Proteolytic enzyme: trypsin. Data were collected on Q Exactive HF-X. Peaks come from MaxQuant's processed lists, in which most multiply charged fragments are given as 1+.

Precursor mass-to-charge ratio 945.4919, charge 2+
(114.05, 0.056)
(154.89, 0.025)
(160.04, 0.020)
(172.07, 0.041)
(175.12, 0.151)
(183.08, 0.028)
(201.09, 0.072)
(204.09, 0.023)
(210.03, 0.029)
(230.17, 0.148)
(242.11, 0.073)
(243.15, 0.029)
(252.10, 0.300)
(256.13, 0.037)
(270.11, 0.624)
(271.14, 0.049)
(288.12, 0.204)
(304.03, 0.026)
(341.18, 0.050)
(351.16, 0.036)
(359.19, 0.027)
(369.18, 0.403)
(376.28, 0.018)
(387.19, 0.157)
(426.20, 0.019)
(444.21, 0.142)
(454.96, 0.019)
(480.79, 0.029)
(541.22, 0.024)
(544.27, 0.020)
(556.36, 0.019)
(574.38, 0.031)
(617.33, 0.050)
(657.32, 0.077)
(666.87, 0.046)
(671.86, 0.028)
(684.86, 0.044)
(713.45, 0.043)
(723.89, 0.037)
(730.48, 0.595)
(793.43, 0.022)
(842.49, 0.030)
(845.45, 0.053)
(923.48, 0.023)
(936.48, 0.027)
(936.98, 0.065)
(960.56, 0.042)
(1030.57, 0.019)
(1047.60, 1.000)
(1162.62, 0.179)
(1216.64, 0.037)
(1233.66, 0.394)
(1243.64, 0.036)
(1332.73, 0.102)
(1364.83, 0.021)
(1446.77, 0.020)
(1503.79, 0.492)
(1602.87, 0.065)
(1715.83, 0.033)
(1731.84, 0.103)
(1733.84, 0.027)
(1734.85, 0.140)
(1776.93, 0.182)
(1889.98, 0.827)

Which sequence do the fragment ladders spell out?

The precursor ion at m/z 945.4919 carries charge 2+, so its neutral mass is 1888.969 Da.

y ladder from the C-terminus, baseline water + proton = 19.018:
y1 175.12: +156.10 = R
y 730.48: +555.36 = a stretch that the mass alone does not identify
y 960.56: +230.08 = a gap (could be E + T, in either order)
y 1047.60: +87.04 = S
y 1162.62: +115.02 = D
y 1233.66: +71.04 = A
y 1332.73: +99.07 = V
y 1446.77: +114.04 = N
y 1503.79: +57.02 = G
y 1602.87: +99.08 = V
y 1776.93: +174.06 = tentatively S + S
Between the last y ion and the whole peptide (MH+): 113.05 = A with the terminal +42.01

b series read N-terminus first; origin at a proton (1.007):
b1 114.05: +113.04 = A with the terminal +42.01
b2 201.09: +87.04 = S
b3 288.12: +87.03 = S
b4 387.19: +99.07 = V
b5 444.21: +57.02 = G
b7 657.32: +213.11 = a gap (could be G + R, or N + V, in either order)

Together the steps give (+42.01)-ASSVGNVADS<gap 230.08><gap 555.36>R, with each open stretch written as its mass.

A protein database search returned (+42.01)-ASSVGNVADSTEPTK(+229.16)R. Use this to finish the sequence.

TE weighs 230.090, for the gap of 230.08.
PTK(+229.16) weighs 555.358, for the gap of 555.36.
Whole peptide: calculated 1888.969 Da, measured 1888.969.

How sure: 0.99
Peak labels:
114.05,b1
172.07,internal GN
175.12,y1
183.08,b2-H2O
201.09,b2
230.17,tag ion
270.11,b3-H2O
271.14,internal VGN
288.12,b3
359.19,a4
369.18,b4-H2O
387.19,b4
426.20,b5-H2O
444.21,b5
541.22,b6-NH3
556.36,internal PTK(+229.16)
617.33,y9++
657.32,b7
666.87,y10++
713.45,y4-NH3
723.89,y11++
730.48,y4
793.43,y13-NH3++
842.49,y5-NH3
845.45,y14++
936.48,p-H2O++
936.98,p-NH3++
960.56,y6
1030.57,y7-NH3
1047.60,y7
1162.62,y8
1216.64,y9-NH3
1233.66,y9
1332.73,y10
1446.77,y11
1503.79,y12
1602.87,y13
1776.93,y15
1889.98,p